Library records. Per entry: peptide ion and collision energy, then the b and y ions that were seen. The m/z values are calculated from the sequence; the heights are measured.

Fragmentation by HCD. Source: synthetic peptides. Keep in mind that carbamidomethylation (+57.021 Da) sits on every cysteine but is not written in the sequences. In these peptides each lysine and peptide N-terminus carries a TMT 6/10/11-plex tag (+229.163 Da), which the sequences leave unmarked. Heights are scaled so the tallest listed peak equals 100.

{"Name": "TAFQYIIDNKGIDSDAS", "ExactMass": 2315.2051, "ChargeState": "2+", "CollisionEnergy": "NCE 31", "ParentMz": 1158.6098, "ms2": [[331.218, 42, "b1+"], [402.255, 57, "b2+"], [549.323, 52, "b3+"], [664.278, 1, "y7+"], [677.382, 63, "b4+"], [826.974, 30, "b10++"], [840.445, 50, "b5+"], [855.485, 18, "b11++"], [912.027, 26, "b12++"], [953.529, 44, "b6+"], [969.540, 100, "b13++"], [1013.057, 8, "b14++"], [1021.536, 12, "y8+"], [1066.613, 22, "b7+"], [1070.570, 87, "b15++"], [1106.089, 22, "b16++"], [1135.579, 64, "y9+"], [1181.640, 56, "b8+"], [1250.606, 16, "y10+"], [1295.683, 4, "b9+"], [1363.690, 13, "y11+"], [1476.774, 6, "y12+"], [1639.838, 3, "y13+"]]}

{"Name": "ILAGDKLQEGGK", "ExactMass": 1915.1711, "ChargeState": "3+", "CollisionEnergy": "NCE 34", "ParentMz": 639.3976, "ms2": [[343.254, 55, "b1+"], [376.276, 11, "y1+"], [433.297, 6, "y2+"], [456.338, 27, "b2+"], [490.319, 34, "y3+"], [527.375, 15, "b3+"], [528.845, 19, "b6++"], [584.397, 3, "b4+"], [585.387, 23, "b7++"], [609.385, 100, "y7++"], [619.361, 23, "y4+"], [649.416, 23, "b8++"], [666.898, 4, "y8++"], [695.409, 22, "y9++"], [699.424, 39, "b5+"], [713.937, 20, "b9++"], [730.927, 30, "y10++"], [742.448, 4, "b10++"], [747.420, 15, "y5+"], [770.959, 2, "b11++"], [787.469, 45, "y11++"], [860.504, 8, "y6+"], [1056.682, 1, "b6+"]]}

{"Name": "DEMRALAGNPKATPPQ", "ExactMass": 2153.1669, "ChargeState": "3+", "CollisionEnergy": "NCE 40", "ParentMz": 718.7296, "ms2": [[147.076, 15, "y1+"], [244.129, 100, "y2+"], [341.182, 73, "y3+"], [345.197, 13, "b1+"], [381.194, 9, "b4++"], [416.713, 2, "b5++"], [442.230, 1, "y4+"], [473.255, 2, "b6++"], [474.240, 12, "b2+"], [508.773, 1, "b7++"], [537.284, 3, "b8++"], [594.306, 13, "b9++"], [605.343, 6, "y10++"], [642.832, 4, "b10++"], [761.381, 2, "b4+"], [821.461, 12, "b11++"], [832.418, 1, "b5+"], [856.980, 5, "b12++"], [907.503, 1, "b13++"], [1073.561, 2, "b8+"], [1187.604, 6, "b9+"], [1284.657, 2, "b10+"]]}

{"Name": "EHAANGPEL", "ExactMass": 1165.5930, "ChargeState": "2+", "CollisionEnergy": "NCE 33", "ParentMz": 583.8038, "ms2": [[132.102, 2, "y1+"], [261.145, 3, "y2+"], [319.677, 17, "b4++"], [358.197, 61, "y3+"], [359.213, 18, "b1+"], [376.698, 25, "b5++"], [404.701, 3, "y8++"], [405.209, 100, "b6++"], [415.219, 23, "y4+"], [453.735, 56, "b7++"], [496.272, 43, "b2+"], [518.256, 88, "b8++"], [529.262, 8, "y5+"], [567.309, 44, "b3+"], [600.299, 2, "y6+"], [638.346, 54, "b4+"], [752.389, 66, "b5+"], [808.395, 3, "y8+"], [809.410, 61, "b6+"], [1035.506, 2, "b8+"]]}

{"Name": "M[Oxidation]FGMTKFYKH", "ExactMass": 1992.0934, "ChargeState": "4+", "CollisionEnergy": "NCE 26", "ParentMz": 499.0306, "ms2": [[156.077, 55, "y1+"], [257.171, 8, "y2++"], [338.703, 7, "y3++"], [377.206, 3, "b1+"], [412.237, 9, "y4++"], [427.929, 5, "y6+++"], [490.616, 5, "y8+++"], [513.335, 30, "y2+"], [581.295, 8, "b3+"], [585.824, 22, "b6++"], [590.866, 7, "y5++"], [613.349, 100, "b9+++"], [641.390, 6, "y6++"], [659.359, 18, "b7++"], [676.398, 8, "y3+"], [712.336, 3, "b4+"], [740.890, 5, "b8++"], [823.466, 5, "y4+"]]}

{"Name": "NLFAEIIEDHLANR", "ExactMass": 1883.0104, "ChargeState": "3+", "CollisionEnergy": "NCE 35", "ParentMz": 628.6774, "ms2": [[175.119, 6, "y1+"], [289.162, 4, "y2+"], [305.675, 13, "y5++"], [344.213, 7, "b1+"], [360.199, 19, "y3+"], [363.188, 7, "y6++"], [427.709, 5, "y7++"], [457.297, 21, "b2+"], [473.283, 23, "y4+"], [484.251, 10, "y8++"], [540.793, 4, "y9++"], [604.366, 26, "b3+"], [610.342, 41, "y5+"], [675.403, 33, "b4+"], [706.375, 5, "b10++"], [725.369, 25, "y6+"], [762.917, 1, "b11++"], [804.445, 100, "b5+"], [854.411, 46, "y7+"], [917.529, 38, "b6+"], [967.496, 31, "y8+"], [1030.613, 5, "b7+"], [1080.580, 7, "y9+"], [1159.656, 3, "b8+"], [1209.622, 3, "y10+"], [1274.683, 10, "b9+"], [1280.659, 3, "y11+"]]}